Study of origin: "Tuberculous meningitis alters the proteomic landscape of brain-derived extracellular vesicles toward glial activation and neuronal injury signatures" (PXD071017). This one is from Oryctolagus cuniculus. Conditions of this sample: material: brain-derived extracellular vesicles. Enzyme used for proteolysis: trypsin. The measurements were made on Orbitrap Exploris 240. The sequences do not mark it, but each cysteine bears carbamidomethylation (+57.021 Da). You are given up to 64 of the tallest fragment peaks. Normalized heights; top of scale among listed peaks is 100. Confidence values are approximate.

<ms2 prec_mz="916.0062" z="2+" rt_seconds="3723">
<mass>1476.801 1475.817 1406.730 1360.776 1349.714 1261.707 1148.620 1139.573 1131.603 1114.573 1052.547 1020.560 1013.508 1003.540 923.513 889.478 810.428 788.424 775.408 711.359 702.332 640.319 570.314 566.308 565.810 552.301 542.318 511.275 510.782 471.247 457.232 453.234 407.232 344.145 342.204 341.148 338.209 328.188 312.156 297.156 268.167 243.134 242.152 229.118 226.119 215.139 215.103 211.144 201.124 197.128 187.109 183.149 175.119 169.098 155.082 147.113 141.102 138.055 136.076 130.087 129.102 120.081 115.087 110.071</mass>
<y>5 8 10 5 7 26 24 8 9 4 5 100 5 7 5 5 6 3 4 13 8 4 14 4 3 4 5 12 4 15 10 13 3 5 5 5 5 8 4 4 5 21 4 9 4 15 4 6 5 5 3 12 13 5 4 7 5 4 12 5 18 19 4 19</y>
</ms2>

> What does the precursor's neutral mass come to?
From (m/z − 1.00728) × 2 we get 1829.998 Da.

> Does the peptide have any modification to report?
No modification to report.

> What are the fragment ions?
{"y1": 175.119, "y4": 511.275, "y5": 640.319, "y6": 711.359, "y7": 810.428, "y8": 923.513, "y9": 1020.560, "y9++": 510.782, "y10": 1148.620, "y11": 1261.707, "y12": 1360.776, "y13": 1475.817, "b2": 243.134, "b4": 471.247, "b5": 570.314, "y9-NH3": 1003.540, "y10-NH3": 1131.603, "y10-H2O++": 565.810, "y10-NH3++": 566.308, "b3-H2O": 338.209, "b4-H2O": 453.234, "b5-H2O": 552.301, "a2": 215.139, "a5": 542.318, "internal PL-CO": 183.149, "internal DV-CO": 187.109, "internal ID-CO": 201.124, "internal PL": 211.144, "internal DV": 215.103, "internal QP": 226.119, "internal ID": 229.118, "internal LQ": 242.152, "internal IDV": 328.188, "internal LID": 342.204, "Imm-H": 110.071}

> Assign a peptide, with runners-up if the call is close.
- ELIDVLQPLVAEHQAR	99%

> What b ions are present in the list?
b2, b4 and b5.

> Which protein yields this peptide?
Tryptophan--tRNA ligase, cytoplasmic (WARS1, P23612), residues 437 to 452.